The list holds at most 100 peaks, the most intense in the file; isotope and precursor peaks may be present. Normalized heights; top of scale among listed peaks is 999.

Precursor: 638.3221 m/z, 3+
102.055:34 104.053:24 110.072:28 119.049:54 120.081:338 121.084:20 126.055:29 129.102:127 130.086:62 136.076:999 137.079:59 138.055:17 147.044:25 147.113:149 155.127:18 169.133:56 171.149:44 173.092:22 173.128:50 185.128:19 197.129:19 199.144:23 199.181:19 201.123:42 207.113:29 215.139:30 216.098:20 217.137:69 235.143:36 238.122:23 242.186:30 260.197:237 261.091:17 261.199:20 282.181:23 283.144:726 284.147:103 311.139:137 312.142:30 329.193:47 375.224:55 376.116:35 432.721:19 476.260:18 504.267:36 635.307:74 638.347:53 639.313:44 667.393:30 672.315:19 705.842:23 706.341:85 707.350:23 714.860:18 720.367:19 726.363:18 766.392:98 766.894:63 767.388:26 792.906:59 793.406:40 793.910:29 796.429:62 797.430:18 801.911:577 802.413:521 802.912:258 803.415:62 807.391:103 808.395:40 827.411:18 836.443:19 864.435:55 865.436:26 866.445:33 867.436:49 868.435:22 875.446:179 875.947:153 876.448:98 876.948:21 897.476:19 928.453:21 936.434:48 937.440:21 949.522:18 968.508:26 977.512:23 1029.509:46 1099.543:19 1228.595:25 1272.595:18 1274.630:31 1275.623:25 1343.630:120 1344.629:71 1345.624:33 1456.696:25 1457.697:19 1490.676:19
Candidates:
1) YFATRPGAIETAMEDLK 99%
Modified residues: none
Mass error: +2.3 ppm
Intensity explained: 80%
Backbone bonds with an ion: 13 of 16
From protein: Tumor protein p63-regulated gene 1 protein (TPRG1, Q6ZUI0)
Location: 66-82
Protein's organism: Homo sapiens
Precursor neutral mass: 1911.944 Da
Ion assignments:
* 102.055 = Imm-E
* 104.053 = Imm-M
* 120.081 = Imm-F
* 121.084 = Imm-F M+1
* 129.102 = y1-18
* 130.086 = y1-17
* 136.076 = Imm-Y
* 137.079 = Imm-Y M+1
* 147.113 = y1
* 173.092 = internal-AT
* 185.128 = internal-AI
* 242.186 = y2-18
* 260.197 = y2
* 261.091 = internal-ME
* 261.199 = y2 M+1
* 283.144 = a2
* 284.147 = a2 M+1
* 311.139 = b2
* 312.142 = b2 M+1
* 329.193 = internal-ATR
* 375.224 = y3
* 376.116 = internal-MED
* 432.721 = b8^2
* 476.260 = internal-FATR
* 504.267 = y4
* 635.307 = y5
* 706.341 = y6
* 707.350 = y6 M+1
* 766.392 = y14^2
* 766.894 = y14^2 M+1
* 792.906 = y15-18^2
* 793.406 = y15-18^2 M+1
* 793.910 = y15-18^2 M+2
* 801.911 = y15^2
* 802.413 = y15^2 M+1
* 802.912 = y15^2 M+2
* 803.415 = y15^2 M+3
* 807.391 = y7
* 808.395 = y7 M+1
* 836.443 = a8
* 864.435 = b8
* 865.436 = b8 M+1
* 866.445 = y16-18^2
* 875.446 = y16^2
* 875.947 = y16^2 M+1
* 876.448 = y16^2 M+2
* 876.948 = y16^2 M+3
* 936.434 = y8
* 937.440 = y8 M+1
* 949.522 = a9
* 977.512 = b9
* 1274.630 = y12
* 1275.623 = y12 M+1

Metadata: The sample was taken from Homo sapiens. The peptides result from digestion with trypsin. Frag. method: HCD.